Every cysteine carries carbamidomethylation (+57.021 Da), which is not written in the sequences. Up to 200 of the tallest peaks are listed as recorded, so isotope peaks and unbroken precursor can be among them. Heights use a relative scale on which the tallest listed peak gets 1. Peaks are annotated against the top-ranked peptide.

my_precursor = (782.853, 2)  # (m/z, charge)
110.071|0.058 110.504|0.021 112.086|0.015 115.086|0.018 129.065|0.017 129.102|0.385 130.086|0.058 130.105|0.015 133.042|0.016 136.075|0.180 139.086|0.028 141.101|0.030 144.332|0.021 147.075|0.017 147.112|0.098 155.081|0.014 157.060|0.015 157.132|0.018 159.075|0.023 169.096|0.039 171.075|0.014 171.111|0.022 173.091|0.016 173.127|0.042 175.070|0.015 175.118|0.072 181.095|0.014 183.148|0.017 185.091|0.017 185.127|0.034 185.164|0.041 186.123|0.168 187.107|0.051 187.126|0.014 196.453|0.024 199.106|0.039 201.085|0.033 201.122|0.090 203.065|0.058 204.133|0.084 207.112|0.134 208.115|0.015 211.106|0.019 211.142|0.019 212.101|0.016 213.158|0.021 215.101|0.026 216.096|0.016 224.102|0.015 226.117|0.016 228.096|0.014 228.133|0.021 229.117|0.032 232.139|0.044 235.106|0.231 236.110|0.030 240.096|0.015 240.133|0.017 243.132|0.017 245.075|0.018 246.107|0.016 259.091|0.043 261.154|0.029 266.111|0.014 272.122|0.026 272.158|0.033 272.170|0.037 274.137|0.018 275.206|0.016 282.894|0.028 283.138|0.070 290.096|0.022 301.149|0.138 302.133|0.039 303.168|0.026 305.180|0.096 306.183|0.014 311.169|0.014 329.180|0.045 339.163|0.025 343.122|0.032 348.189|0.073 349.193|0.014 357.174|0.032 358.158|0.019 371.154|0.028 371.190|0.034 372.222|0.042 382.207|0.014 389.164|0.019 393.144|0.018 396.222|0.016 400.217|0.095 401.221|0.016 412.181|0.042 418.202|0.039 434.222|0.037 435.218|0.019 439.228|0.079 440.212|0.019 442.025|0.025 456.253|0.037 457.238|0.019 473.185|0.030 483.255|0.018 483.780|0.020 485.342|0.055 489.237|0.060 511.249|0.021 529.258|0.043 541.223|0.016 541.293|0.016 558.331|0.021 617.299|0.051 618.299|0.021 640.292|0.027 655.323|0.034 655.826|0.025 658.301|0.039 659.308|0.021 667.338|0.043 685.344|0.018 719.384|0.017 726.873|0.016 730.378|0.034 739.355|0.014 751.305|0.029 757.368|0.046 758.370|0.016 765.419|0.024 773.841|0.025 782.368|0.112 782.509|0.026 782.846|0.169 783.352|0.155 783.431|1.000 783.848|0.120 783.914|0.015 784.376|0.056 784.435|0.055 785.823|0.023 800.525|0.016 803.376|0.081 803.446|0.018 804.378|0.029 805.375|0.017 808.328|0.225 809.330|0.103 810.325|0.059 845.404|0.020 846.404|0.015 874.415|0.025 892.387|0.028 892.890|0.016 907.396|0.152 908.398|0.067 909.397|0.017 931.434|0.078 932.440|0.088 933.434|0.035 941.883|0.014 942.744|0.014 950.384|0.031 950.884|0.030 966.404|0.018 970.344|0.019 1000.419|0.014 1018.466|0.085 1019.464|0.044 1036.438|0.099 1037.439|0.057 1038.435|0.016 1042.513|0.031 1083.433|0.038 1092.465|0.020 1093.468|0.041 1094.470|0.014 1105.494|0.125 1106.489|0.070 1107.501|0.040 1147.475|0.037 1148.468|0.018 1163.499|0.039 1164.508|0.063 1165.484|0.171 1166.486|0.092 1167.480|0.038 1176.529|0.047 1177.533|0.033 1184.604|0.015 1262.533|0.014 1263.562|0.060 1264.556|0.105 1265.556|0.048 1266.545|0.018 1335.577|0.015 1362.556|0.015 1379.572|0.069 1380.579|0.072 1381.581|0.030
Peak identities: y1 +R 175.118 | y2 +G 232.139 | y4 +GE 418.202 | y5 +A 489.237 | y6 +Q 617.299 | y7 +W 803.376 | y8 +A 874.415 | y9 +G 931.434 | y10 +S 1018.466 | y11 +S 1105.494 | y12 +A 1176.529 | y13 +S 1263.562 | b2 +SD 203.065 | b3 +V 302.133 | b4 +S 389.164 | b4-18 371.154 | a2 175.070 | a3 274.137 | p-18(2+) 773.841 | p(2+) 782.846 | immonium R-17 112.086 | y6+i 618.299 | p(2+)+i 783.352 | p(2+)+2i 783.848 | y7+i 804.378 | y7+2i 805.375 | y10+i 1019.464 | y11+i 1106.489 | y11+2i 1107.501 | y12+i 1177.533
Peptide: SDVSASSGAWQAGEGR (confidence 0.99)
Formula: C63H97N21O26
Monoisotopic mass: 1563.6914 Da
Intensity explained: 17%
Backbone bonds with an ion: 13 of 15
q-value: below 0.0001
Source protein: Protein phosphatase 6, regulatory subunit 2a (PPP6R2, A0A671Y235)
Precursor neutral mass: 1563.691 Da
Order not shown by the fragments: S1-D2, G13-E14
Another precursor seems to contribute: SLAEACSDGDVNAVR, charge 2, m/z 782.36; its peaks: b2 201.122 | b3 272.158 | y5 558.331 | y7 730.378 | y8 845.404 | y9 932.440 | y10 1092.465 | y11 1163.499

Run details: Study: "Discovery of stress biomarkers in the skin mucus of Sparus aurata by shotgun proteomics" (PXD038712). Sample source (organism): Sparus aurata. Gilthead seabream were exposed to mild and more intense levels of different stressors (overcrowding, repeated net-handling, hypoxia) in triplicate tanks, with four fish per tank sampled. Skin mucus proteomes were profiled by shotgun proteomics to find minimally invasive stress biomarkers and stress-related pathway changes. Conditions of this sample: material: skin mucus; treatment: hypoxia. Enzyme: trypsin. Note that the instrument was Q Exactive.